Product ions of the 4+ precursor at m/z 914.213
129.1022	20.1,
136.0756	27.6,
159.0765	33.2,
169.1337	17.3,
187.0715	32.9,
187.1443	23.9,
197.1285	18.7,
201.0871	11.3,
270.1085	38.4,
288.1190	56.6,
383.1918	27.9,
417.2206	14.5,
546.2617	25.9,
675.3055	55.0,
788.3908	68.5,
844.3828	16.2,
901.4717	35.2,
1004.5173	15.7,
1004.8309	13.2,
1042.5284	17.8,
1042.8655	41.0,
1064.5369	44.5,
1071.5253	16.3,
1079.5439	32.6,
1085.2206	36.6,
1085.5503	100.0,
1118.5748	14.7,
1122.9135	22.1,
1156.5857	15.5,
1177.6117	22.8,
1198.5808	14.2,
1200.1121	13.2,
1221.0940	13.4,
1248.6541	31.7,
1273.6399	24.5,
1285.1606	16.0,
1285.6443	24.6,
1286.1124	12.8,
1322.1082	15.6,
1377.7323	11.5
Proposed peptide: DATIQDLNTIKADITEEDYQKALYIIEENQR (0.99)
Modifications: none | Chemical formula: C158H253N41O58 | Cleavages seen: 15 of 30 | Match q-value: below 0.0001 | From protein: Galactokinase (Celly_2359, F0RGX3) | Residues: 244-274 | Observed mass: 3652.823 Da | Order not shown by the fragments: D1-A2, D6-I10, A12-I14, T15-K21, N29-R31
Peak identities: b10 at 1085.55 | y6 at 788.39 | b3 at 288.12 | y5 at 675.31 | y8 at 1064.54 | y26^3 isotope at 1042.87 | b3-H2O at 270.11 | y27^3 at 1085.22 | y7 at 901.47 | a2 at 159.08 | b2 at 187.07 | y10 at 1248.65 | b4-H2O at 383.19 | immonium Y at 136.08 | y4 at 546.26 | y9 at 1177.61 | y28^3 at 1122.91 | y26^3 at 1042.53 | y17^2 at 1071.53 | y21^2 at 1285.16 | y29^3 at 1156.59 | y3 at 417.22 | y20^2 at 1221.09

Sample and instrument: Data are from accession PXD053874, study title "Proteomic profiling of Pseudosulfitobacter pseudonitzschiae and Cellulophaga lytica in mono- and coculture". The study covers Cellulophaga lytica and Pseudosulfitobacter pseudonitzschiae. Conditions of this sample: material: cells from agar colonies; medium: RMAR agar (1.2% agar). Proteolysis was carried out with trypsin. The measurements used Orbitrap Exploris 480 as the mass spectrometer and HCD for fragmentation.